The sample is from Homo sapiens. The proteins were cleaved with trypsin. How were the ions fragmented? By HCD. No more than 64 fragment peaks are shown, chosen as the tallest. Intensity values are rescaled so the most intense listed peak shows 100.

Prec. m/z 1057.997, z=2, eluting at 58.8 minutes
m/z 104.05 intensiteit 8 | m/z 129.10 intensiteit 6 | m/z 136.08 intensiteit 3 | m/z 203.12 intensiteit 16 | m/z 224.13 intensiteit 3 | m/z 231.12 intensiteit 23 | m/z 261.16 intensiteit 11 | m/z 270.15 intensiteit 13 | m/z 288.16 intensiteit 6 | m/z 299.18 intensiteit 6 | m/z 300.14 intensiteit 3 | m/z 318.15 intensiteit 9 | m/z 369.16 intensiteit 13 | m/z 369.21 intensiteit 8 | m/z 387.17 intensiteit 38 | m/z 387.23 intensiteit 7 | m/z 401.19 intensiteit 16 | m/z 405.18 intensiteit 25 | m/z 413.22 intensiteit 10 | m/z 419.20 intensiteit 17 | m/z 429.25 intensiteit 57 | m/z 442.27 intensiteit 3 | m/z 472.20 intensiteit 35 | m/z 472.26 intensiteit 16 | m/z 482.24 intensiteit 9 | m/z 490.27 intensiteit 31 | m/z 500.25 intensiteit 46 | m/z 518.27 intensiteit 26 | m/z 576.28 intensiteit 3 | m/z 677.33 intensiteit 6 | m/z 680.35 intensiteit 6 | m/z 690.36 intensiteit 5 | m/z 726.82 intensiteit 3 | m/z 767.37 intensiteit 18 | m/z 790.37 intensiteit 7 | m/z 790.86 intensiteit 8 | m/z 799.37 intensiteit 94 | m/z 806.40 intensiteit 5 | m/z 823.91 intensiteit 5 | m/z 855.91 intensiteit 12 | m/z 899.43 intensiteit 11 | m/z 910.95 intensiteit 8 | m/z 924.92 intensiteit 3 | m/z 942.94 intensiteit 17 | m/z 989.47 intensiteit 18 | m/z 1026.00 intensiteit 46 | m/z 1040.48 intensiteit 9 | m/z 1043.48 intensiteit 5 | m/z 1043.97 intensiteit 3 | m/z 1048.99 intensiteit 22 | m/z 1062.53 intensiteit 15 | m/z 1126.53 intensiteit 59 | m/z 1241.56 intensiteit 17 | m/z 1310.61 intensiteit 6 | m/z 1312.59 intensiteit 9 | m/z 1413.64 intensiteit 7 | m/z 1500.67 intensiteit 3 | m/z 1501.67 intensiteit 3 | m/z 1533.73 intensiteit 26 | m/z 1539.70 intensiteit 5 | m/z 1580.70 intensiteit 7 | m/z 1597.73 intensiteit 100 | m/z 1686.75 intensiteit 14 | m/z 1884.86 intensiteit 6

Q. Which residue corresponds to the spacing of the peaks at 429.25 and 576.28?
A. The gap is 147.03, which matches methionine (M) with oxidation, residue mass 147.04.

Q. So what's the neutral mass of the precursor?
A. Subtract 1.00728 from the m/z and multiply the result by 2: 2113.979 Da.

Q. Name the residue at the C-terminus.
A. Lysine, symbol K.

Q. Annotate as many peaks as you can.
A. y2 at 261.16, y4 at 429.25, y5 at 576.28, y6 at 677.33, y10 at 1126.53, y11 at 1241.56, y12 at 1312.59, y13 at 1413.64, y14 at 1500.67, y15 at 1597.73, y15^2+ at 799.37, y16^2+ at 855.91, y17^2+ at 899.43, y18 at 1884.86, y18^2+ at 942.94, b2 at 231.12, b3 at 318.15, b4 at 405.18, b5 at 518.27, b10 at 989.47, b13 at 1310.61, b15 at 1539.70, b16 at 1686.75, y1-H2O at 129.10, y10-CH4SO at 1062.53, y15-CH4SO at 1533.73, y15-NH3 at 1580.70, y15-CH4SO^2+ at 767.37, y15-H2O^2+ at 790.37, y15-NH3^2+ at 790.86, y16-CH4SO^2+ at 823.91, y18-CH4SO^2+ at 910.95, b3-H2O at 300.14, b4-H2O at 387.17, b5-H2O at 500.25, a2 at 203.12, a5 at 490.27, precursor-CH4SO^2+ at 1026.00, precursor-H2O^2+ at 1048.99, int. SSL-H2O at 270.15, int. SSL at 288.16, int. VSSL at 387.23, int. PSTAD at 472.20, M immonium at 104.05, y14 iso1 at 1501.67

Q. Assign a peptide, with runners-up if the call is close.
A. MVSSLPSTADPSHQTM(ox)PANK, probability 0.99